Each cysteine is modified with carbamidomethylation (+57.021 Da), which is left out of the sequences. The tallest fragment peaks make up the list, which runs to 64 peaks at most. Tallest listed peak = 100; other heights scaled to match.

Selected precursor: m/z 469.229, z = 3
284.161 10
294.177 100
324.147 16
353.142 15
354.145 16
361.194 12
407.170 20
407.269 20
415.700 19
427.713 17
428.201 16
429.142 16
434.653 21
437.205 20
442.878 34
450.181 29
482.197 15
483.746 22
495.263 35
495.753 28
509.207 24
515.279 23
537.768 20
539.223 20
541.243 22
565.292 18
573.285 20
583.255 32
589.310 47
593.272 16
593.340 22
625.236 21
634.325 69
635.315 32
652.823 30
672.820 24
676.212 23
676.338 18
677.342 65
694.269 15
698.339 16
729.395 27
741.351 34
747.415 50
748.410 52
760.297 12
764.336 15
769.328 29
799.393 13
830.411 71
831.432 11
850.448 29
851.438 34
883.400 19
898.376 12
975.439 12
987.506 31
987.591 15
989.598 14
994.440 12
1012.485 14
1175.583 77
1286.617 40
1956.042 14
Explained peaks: 294.18 = y2, 407.17 = b7^2, 407.27 = y3, 482.20 = internal-SHEQ, 537.77 = y8^2, 593.34 = y4, 652.82 = y10^2, 850.45 = y6, 987.51 = y7, 1175.58 = y9, 1286.62 = y10-H2O
Shortlist:
#1 TETSHEQWLFK (0.99)
Mods: none; Calculated monoisotopic mass: 1404.6674 Da; Bonds covered: 8 of 10; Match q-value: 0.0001; Organism: Homo sapiens; Observed mass: 1404.665 Da

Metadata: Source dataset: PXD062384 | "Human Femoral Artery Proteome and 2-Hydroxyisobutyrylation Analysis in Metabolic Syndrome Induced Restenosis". Sample species: Homo sapiens. Enzyme: trypsin. Tandem mass spectra were obtained on timsTOF Pro. The peak lists were processed by MaxQuant, which moves fragments of known charge to their 1+ m/z.